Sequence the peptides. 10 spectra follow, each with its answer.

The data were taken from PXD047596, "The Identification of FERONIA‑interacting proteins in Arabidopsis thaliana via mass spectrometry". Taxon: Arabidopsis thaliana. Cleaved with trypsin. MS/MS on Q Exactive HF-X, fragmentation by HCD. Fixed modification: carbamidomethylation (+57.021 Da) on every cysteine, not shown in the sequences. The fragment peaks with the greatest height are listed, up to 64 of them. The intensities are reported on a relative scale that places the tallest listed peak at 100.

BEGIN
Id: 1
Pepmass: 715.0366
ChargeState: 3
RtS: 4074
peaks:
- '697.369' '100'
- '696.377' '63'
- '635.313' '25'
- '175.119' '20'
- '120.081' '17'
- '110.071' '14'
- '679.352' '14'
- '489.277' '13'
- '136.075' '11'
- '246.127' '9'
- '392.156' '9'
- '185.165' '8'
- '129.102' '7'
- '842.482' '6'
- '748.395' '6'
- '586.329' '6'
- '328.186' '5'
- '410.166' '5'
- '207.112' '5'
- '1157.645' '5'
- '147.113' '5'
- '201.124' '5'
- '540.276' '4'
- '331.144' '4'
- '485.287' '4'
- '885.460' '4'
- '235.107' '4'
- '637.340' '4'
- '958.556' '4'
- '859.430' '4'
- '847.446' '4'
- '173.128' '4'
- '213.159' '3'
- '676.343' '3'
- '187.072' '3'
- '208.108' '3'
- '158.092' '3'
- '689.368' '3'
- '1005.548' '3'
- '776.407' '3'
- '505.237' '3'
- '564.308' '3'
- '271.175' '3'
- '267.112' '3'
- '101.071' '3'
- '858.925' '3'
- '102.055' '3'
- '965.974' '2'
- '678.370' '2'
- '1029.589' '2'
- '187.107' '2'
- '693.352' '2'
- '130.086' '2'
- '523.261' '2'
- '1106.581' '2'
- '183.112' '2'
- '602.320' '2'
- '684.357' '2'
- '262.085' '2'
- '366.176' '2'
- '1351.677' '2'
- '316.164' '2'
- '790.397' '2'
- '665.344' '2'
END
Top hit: LVDVHEVHDLTHLPFSER (confidence 99%)
Formula: C96H147N27O29 | Neutral mass: 2142.088 Da
Peaks accounted for: 175.119 = y1, 635.313 = y5, 748.395 = y6, 885.460 = y7, 1351.677 = y11, 676.343 = y11++, 790.397 = y13++, 858.925 = y14++, 965.974 = y16++, 213.159 = b2, 328.186 = b3, 564.308 = b5, 693.352 = b6, 158.092 = y1-NH3, 185.165 = a2, 366.176 = internal VHE, 102.055 = E immonium, 110.071 = H immonium, 120.081 = F immonium, 859.430 = y14++ iso1

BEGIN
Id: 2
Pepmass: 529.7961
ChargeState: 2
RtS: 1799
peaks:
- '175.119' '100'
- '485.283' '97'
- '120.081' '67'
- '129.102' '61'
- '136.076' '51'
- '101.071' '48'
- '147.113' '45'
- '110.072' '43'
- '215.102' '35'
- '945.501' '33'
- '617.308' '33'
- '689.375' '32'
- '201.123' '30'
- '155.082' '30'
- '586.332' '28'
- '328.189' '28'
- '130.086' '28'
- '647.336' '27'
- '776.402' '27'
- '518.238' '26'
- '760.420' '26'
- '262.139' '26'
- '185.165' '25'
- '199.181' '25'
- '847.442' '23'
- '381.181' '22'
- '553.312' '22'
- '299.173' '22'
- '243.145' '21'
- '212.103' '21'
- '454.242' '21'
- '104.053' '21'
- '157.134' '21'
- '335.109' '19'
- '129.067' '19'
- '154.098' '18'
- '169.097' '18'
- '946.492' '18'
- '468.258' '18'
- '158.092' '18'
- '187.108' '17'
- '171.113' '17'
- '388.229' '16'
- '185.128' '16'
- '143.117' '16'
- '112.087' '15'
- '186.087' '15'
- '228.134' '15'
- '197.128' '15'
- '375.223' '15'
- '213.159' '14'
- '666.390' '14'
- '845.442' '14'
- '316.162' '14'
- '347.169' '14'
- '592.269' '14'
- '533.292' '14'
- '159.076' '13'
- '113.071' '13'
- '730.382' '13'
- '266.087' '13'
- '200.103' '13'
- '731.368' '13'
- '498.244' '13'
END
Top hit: IGQLNSAIDK (confidence 99%)
Formula: C45H79N13O16 | Neutral mass: 1057.578 Da
Peaks accounted for: 147.113 = y1, 262.139 = y2, 375.223 = y3, 533.292 = y5, 647.336 = y6, 760.420 = y7, 945.501 = y9, 171.113 = b2, 299.173 = b3, 129.102 = y1-H2O, 130.086 = y1-NH3, 143.117 = a2, 101.071 = Q immonium

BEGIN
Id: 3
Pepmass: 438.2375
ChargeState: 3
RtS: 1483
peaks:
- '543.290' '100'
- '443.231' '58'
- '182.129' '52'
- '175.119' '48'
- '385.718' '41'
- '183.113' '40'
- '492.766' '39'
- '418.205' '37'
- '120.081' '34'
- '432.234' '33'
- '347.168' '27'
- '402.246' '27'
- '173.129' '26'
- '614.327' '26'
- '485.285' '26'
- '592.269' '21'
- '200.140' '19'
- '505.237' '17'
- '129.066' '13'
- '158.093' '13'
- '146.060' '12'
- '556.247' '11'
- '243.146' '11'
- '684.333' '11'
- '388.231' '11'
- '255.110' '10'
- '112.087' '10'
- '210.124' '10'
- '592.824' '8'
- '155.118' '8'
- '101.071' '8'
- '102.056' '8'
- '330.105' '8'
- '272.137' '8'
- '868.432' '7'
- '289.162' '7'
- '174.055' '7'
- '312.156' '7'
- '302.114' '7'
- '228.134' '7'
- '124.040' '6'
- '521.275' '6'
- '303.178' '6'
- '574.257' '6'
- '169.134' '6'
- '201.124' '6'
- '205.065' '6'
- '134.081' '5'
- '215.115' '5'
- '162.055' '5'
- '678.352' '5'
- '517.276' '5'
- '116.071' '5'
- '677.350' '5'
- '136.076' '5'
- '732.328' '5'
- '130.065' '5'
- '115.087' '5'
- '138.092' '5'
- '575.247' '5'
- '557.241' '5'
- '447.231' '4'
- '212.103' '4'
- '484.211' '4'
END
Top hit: QVTVDRPDVAGR (confidence 99%)
Formula: C54H93N19O19 | Neutral mass: 1311.691 Da
Peaks accounted for: 175.119 = y1, 303.178 = y3, 402.246 = y4, 517.276 = y5, 614.327 = y6, 385.718 = y7++, 443.231 = y8++, 492.766 = y9++, 543.290 = y10++, 592.824 = y11++, 228.134 = b2, 158.093 = y1-NH3, 215.115 = y2-NH3, 868.432 = y8-NH3, 210.124 = b2-H2O, 312.156 = b3-NH3, 447.231 = b8-H2O++, 101.071 = a1, 200.140 = a2, 432.234 = precursor-H2O+++, 129.066 = internal AG, 173.129 = internal VT-CO, 183.113 = internal VT-H2O, 201.124 = internal VT, 272.137 = internal DR, 112.087 = R-NH3 immonium

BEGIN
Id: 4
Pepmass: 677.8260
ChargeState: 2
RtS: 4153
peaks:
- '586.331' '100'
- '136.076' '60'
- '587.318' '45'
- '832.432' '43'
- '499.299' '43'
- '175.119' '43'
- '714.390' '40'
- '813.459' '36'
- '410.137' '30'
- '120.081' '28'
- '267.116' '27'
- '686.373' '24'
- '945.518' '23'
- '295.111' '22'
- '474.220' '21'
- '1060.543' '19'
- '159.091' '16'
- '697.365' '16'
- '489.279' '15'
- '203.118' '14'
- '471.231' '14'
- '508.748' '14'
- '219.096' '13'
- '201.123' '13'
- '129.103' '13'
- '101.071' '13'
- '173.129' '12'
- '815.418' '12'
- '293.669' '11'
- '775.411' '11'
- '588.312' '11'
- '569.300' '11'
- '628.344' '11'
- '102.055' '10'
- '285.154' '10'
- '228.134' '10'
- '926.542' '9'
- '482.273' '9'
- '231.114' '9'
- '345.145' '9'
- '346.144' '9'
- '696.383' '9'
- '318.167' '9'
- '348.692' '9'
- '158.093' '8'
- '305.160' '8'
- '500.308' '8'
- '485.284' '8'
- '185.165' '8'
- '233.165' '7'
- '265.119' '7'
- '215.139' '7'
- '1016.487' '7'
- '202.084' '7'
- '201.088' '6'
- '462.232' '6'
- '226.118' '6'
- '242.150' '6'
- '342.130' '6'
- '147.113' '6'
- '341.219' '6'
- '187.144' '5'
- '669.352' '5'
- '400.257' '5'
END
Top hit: M(+15.99)FDLGFEPQVR (confidence 99%)
Formula: C61H91N15O18S | Neutral mass: 1353.637 Da
Peaks accounted for: 175.119 = y1, 499.299 = y4, 628.344 = y5, 775.411 = y6, 832.432 = y7, 945.518 = y8, 1060.543 = y9, 295.111 = b2, 410.137 = b3, 158.093 = y1-NH3, 482.273 = y4-NH3, 231.114 = b2-CH4SO, 267.116 = a2, 101.071 = Q immonium, 102.055 = E immonium, 120.081 = F immonium

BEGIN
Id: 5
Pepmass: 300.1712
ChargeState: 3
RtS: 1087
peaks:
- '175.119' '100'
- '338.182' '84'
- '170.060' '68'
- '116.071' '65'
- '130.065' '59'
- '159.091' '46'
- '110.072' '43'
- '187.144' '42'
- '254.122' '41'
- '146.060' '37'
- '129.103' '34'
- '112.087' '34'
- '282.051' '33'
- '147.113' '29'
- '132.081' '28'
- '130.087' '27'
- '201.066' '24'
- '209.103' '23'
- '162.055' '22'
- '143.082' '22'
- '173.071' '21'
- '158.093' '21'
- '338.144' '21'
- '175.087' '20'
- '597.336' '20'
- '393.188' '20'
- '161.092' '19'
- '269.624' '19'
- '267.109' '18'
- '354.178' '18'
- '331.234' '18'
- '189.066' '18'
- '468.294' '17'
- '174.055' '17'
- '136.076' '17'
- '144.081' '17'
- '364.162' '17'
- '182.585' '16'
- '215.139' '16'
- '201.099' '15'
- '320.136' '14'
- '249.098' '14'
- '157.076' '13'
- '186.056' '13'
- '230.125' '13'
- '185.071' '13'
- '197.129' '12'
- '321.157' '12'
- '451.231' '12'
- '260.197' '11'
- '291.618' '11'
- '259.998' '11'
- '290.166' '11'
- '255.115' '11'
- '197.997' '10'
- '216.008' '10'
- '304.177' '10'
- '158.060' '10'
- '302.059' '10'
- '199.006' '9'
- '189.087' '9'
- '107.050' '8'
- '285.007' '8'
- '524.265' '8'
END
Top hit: STLEHALK (confidence 90%)
Formula: C39H67N11O13 | Taxon: Arabidopsis thaliana | Neutral mass: 897.492 Da
Peaks accounted for: 147.113 = y1, 260.197 = y2, 331.234 = y3, 468.294 = y4, 597.336 = y5, 189.087 = b2, 129.103 = y1-H2O, 130.087 = y1-NH3, 290.166 = y5-H2O++, 161.092 = a2, 110.072 = H immonium

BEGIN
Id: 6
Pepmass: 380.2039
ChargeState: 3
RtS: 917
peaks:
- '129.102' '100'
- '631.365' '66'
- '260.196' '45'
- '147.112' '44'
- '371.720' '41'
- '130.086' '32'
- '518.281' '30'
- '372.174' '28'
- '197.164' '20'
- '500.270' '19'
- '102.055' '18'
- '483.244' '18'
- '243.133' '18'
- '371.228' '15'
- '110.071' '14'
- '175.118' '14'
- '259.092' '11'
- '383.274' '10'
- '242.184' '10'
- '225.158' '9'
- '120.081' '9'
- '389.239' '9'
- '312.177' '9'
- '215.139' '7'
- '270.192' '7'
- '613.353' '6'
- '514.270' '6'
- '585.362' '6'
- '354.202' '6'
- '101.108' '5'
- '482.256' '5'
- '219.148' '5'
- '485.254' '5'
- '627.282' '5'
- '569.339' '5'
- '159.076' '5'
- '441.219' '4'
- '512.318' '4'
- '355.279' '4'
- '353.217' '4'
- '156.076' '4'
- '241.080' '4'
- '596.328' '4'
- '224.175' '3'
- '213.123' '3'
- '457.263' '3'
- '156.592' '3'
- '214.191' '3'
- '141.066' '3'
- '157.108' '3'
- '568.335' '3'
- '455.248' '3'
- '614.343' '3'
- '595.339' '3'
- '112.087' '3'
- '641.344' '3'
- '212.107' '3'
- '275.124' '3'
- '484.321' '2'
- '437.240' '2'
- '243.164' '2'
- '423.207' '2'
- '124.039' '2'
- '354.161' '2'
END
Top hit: RLLEGEEHR (confidence 90%)
Formula: C47H79N17O16 | Neutral mass: 1137.590 Da
Peaks accounted for: 175.118 = y1, 312.177 = y2, 156.592 = y2++, 441.219 = y3, 627.282 = y5, 270.192 = b2, 383.274 = b3, 512.318 = b4, 569.339 = b5, 157.108 = y1-H2O, 423.207 = y3-H2O, 212.107 = y3-H2O++, 355.279 = a3, 484.321 = a4, 102.055 = E immonium, 110.071 = H immonium, 112.087 = R-NH3 immonium

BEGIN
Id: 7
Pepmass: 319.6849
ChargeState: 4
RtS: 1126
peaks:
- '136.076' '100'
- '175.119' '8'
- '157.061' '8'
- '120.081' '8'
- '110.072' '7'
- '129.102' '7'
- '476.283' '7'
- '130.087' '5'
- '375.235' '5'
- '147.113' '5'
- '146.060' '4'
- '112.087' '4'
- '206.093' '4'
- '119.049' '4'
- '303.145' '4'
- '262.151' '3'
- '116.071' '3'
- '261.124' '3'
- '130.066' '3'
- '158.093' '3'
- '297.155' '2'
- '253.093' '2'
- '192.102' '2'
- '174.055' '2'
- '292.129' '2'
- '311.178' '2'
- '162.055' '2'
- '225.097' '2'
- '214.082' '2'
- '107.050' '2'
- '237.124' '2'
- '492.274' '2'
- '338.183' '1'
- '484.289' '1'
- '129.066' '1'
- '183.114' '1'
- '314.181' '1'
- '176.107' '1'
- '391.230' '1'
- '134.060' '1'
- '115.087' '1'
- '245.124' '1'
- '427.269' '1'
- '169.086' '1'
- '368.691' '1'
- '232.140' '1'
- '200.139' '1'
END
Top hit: KANLLDHHSIK (confidence 90%)
Formula: C56H94N18O16 | Neutral mass: 1274.710 Da
Peaks accounted for: 147.113 = y1, 484.289 = y4, 311.178 = y5++, 368.691 = y6++, 200.139 = b2, 314.181 = b3, 427.269 = b4, 129.102 = y1-H2O, 130.087 = y1-NH3, 183.114 = b2-NH3, 297.155 = b3-NH3, 110.072 = H immonium

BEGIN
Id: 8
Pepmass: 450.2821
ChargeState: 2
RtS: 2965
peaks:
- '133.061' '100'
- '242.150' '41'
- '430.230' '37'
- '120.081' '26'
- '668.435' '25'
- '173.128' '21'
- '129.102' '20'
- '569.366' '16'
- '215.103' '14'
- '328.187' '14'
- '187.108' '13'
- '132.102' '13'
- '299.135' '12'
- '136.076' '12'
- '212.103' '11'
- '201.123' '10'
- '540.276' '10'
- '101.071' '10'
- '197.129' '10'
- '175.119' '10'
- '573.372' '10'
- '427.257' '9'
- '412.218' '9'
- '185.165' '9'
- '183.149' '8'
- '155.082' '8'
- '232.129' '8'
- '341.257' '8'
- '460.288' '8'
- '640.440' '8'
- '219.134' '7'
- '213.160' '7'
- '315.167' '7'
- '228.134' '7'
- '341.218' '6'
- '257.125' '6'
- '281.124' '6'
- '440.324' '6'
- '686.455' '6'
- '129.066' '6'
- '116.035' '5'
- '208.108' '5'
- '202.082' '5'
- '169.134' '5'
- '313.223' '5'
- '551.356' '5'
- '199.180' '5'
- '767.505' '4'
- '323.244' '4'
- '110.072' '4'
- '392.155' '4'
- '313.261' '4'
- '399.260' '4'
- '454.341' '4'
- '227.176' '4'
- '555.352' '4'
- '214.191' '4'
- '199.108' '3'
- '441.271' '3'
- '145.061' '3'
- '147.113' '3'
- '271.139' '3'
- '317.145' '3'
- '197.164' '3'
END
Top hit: KLVLDVVN (confidence 98%)
Formula: C41H74N10O12 | Neutral mass: 898.550 Da
Peaks accounted for: 133.061 = y1, 232.129 = y2, 341.257 = b3, 454.341 = b4, 569.366 = b5, 668.435 = b6, 767.505 = b7, 116.035 = y1-NH3, 215.103 = y2-NH3, 323.244 = b3-H2O, 551.356 = b5-H2O, 214.191 = a2, 313.261 = a3, 640.440 = a6, 441.271 = precursor-H2O++, 328.187 = internal VLD, 427.257 = internal VLDV

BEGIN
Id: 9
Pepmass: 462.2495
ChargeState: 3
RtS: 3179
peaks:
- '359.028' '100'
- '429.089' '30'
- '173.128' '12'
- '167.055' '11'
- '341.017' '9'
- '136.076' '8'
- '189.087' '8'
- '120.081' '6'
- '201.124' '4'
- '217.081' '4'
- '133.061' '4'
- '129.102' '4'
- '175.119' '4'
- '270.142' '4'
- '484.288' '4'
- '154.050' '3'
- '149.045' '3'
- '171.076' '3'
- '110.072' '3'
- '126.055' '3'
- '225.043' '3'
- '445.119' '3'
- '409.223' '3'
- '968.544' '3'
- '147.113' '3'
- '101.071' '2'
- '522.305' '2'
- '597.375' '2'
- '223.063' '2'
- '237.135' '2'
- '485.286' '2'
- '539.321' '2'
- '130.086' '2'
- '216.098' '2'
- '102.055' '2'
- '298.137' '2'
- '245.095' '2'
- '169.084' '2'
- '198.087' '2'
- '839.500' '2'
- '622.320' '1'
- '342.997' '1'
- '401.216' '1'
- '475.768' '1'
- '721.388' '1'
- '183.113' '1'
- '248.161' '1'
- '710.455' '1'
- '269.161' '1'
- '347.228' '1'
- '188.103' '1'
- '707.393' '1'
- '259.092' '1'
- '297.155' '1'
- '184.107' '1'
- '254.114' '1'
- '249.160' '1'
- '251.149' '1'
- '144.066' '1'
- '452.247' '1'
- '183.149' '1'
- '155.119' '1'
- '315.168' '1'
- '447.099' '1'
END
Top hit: SETVEEIIHVTK (confidence 90%)
Formula: C60H101N15O22 | Neutral mass: 1383.727 Da
Peaks accounted for: 147.113 = y1, 248.161 = y2, 347.228 = y3, 484.288 = y4, 597.375 = y5, 710.455 = y6, 839.500 = y7, 968.544 = y8, 217.081 = b2, 129.102 = y1-H2O, 130.086 = y1-NH3, 475.768 = y8-H2O++, 189.087 = a2, 102.055 = E immonium, 110.072 = H immonium

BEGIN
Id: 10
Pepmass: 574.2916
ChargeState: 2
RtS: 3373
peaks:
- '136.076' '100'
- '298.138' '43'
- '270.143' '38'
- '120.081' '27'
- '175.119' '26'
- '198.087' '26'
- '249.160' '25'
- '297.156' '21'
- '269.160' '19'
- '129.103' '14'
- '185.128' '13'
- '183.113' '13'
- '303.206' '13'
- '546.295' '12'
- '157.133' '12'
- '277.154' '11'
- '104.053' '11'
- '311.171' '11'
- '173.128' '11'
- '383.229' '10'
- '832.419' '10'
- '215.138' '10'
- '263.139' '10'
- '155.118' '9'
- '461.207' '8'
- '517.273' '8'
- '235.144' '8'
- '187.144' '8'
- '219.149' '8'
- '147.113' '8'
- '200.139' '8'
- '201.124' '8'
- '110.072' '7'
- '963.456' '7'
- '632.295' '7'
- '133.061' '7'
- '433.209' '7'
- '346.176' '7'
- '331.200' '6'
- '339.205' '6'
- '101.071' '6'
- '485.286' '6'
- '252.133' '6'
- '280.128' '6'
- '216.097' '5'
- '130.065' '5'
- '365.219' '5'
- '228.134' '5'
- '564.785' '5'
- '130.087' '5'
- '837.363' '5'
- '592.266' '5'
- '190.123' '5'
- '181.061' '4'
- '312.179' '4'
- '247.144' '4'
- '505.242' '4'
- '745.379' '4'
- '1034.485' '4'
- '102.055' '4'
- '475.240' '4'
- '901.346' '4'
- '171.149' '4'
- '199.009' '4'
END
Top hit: IAMSIDINDR (confidence 90%)
Formula: C47H82N14O17S | Neutral mass: 1146.569 Da
Peaks accounted for: 175.119 = y1, 517.273 = y4, 632.295 = y5, 745.379 = y6, 832.419 = y7, 963.456 = y8, 1034.485 = y9, 185.128 = b2, 157.133 = a2, 104.053 = M immonium